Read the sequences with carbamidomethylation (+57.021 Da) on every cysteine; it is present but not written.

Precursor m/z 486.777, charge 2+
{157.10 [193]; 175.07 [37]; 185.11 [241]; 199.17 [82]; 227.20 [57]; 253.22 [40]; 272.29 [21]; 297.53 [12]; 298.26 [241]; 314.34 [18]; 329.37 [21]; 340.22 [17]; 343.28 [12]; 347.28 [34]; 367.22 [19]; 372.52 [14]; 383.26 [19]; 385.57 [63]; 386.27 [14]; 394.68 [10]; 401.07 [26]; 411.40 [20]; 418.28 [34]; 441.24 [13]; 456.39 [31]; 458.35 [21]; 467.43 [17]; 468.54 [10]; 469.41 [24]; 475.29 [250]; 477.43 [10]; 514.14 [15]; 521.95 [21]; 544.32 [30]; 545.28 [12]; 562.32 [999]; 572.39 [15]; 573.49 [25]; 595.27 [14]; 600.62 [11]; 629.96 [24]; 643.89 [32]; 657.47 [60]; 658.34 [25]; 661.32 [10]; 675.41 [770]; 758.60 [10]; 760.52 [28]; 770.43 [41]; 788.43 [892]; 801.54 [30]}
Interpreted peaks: {"y1 +R": 175.07, "y3 +GD": 347.28, "y4 +A": 418.28, "y5 +G": 475.29, "y6 +S": 562.32, "y7 +L": 675.41, "y8 +L": 788.43, "b2 +AI": 185.11, "b3 +L": 298.26, "y2-H2O": 272.29, "y5-NH3": 458.35, "y6-H2O": 544.32, "y7-H2O": 657.47, "y8-H2O": 770.43, "a2 or y1-H2O": 157.10}
Candidates, best first:
  AILLSGAGDR (prob. 99%)
Mods: none; Molecular formula: C41H73N13O14; Monoisotopic mass: 971.5400 Da; Share of listed intensity explained: 82%; Precursor neutral mass: 971.539 Da; Order not shown by the fragments: A1-I2, G8-D9

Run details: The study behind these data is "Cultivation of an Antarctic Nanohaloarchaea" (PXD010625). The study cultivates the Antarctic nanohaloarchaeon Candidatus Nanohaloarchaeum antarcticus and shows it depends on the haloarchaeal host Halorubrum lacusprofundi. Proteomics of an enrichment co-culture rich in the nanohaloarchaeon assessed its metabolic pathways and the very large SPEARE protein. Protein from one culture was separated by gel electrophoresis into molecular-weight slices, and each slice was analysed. Conditions of this sample: run type: fraction series; organism: Candidatus Nanohaloarchaeum antarcticus with Halorubrum lacusprofundi (enrichment co-culture); material: cells (whole cell protein extract); extract: SDS-PAGE gel slice, in-gel trypsin digest; fraction: gel slice 175-315 kDa. The digest was prepared with trypsin. Acquired on Orbitrap Fusion Lumos. Fragment tolerance: 0.5 m/z.